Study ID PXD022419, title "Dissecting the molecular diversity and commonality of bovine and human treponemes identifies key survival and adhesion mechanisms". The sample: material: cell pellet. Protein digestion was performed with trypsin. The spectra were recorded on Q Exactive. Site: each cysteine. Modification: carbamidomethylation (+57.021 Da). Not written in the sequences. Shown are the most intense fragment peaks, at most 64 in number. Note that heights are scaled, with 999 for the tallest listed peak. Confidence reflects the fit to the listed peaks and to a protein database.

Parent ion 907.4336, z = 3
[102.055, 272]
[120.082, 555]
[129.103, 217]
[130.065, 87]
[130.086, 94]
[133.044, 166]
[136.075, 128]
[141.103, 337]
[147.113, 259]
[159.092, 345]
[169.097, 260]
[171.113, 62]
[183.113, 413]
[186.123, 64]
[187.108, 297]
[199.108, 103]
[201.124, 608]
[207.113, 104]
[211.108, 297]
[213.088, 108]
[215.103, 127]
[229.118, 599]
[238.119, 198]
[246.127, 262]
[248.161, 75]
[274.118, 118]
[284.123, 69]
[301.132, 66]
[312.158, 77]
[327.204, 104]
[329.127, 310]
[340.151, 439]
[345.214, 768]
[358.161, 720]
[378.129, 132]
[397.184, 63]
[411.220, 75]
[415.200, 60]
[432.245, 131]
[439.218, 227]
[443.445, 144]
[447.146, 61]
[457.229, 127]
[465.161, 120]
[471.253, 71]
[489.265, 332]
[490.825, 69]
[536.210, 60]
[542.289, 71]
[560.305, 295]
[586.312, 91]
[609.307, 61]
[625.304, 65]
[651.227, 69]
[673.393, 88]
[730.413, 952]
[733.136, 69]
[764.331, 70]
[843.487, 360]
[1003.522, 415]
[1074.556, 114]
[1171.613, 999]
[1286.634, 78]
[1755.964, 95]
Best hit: EVEVWSFDDIDVDPACIGLAGSPTK (99%)
Mods: only the fixed ones
Calculated mass: 2719.2687 Da
Matched intensity: 86%
Cleavages seen: 16 of 24
Source protein: Electron transfer flavoprotein subunit beta (etfB, A0A0B7GYW9)
Position in protein: 200-224
Observed mass: 2719.279 Da
Order not fixed by the main ion series: E1-V2, W5-V12
Peak identities: [(147.113, "y1"), (248.161, "y2"), (345.214, "y3"), (432.245, "y4"), (489.265, "y5"), (560.305, "y6"), (673.393, "y7"), (730.413, "y8"), (843.487, "y9"), (1003.522, "y10"), (1074.556, "y11"), (1171.613, "y12"), (586.312, "y12^2"), (1286.634, "y13"), (229.118, "b2"), (358.161, "b3"), (457.229, "b4"), (129.103, "y1-H2O"), (130.086, "y1-NH3"), (327.204, "y3-H2O"), (471.253, "y5-H2O"), (542.289, "y6-H2O"), (211.108, "b2-H2O"), (340.151, "b3-H2O"), (439.218, "b4-H2O"), (625.304, "b5-H2O"), (102.055, "a1"), (201.124, "a2"), (141.103, "internal-PA-CO"), (169.097, "internal-PA"), (171.113, "internal-IG"), (187.108, "internal-DV-CO"), (199.108, "internal-PT"), (213.088, "internal-DP"), (215.103, "internal-DV"), (274.118, "internal-WS"), (284.123, "internal-DPA"), (312.158, "internal-VDP"), (329.127, "internal-PAC"), (378.129, "internal-FDD"), (397.184, "internal-EVW-H2O"), (415.200, "internal-EVW"), (465.161, "internal-SFDD"), (536.210, "internal-WSFD"), (120.082, "Imm-F"), (133.044, "Imm-C(cam)"), (159.092, "Imm-W")]